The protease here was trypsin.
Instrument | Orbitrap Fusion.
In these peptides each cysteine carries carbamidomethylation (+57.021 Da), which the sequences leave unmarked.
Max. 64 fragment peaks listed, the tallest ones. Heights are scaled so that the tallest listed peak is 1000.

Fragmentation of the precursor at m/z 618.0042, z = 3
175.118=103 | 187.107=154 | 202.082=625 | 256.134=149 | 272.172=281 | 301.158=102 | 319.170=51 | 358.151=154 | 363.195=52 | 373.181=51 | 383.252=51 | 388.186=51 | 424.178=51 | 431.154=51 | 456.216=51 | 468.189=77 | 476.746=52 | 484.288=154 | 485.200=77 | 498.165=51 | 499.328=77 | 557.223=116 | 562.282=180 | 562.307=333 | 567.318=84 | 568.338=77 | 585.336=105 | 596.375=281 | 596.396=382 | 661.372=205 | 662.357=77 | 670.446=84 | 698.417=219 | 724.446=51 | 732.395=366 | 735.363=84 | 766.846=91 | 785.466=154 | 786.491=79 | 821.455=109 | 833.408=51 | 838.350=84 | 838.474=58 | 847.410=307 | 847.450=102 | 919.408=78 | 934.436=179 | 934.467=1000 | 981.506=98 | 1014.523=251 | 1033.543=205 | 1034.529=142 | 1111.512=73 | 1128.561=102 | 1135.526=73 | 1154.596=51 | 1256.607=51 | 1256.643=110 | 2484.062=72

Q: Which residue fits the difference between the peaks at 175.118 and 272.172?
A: Gap of 97.054 observed, consistent with residue mass 97.053 for proline (P).

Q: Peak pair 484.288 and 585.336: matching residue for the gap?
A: Gap 101.048: threonine (T), residue mass 101.048.

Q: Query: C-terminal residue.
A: Arginine, symbol R.

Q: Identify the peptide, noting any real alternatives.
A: RVEVTISNDNQPVKPR
Assignment confidence: very high

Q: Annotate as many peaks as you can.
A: 175.118 y1 | 272.172 y2 | 431.154 int(SNDN) | 484.288 b4 | 499.328 y4 | 567.318 b5-H2O | 585.336 b5 | 596.396 y5 | 698.417 b6 | 724.446 y6 | 785.466 b7 | 821.455 y7-NH3 | 838.474 y7 | 1014.523 b9 | 1128.561 b10 | 1154.596 y10 | 1256.607 b11

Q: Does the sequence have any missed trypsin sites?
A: Missed cleavage count: 1; located after R1.

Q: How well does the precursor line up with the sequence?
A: With a calculated m/z of 618.0060, the error comes to -3.0 ppm.

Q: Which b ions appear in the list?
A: b4, b5, b6, b7, b9, b10 and b11.

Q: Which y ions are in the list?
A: y1, y2, y4, y5, y6, y7 and y10.